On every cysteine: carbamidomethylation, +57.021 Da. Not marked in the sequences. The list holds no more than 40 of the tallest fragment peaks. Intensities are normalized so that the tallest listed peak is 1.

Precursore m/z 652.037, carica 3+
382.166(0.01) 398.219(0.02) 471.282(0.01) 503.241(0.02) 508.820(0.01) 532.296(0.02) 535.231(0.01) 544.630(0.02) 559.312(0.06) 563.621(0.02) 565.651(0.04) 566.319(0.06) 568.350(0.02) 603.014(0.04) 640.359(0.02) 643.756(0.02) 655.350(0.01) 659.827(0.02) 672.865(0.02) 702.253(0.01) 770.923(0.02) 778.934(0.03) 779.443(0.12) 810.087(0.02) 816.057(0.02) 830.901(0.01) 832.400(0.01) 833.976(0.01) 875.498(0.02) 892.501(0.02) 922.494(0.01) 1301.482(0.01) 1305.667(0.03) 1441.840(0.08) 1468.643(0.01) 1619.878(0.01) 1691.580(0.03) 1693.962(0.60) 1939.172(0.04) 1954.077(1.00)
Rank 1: no confident match
Neutral mass: 1953.089 Da

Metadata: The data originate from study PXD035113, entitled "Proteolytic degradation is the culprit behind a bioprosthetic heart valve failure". The material is from Homo sapiens. Protease: trypsin. Source instrument: maXis.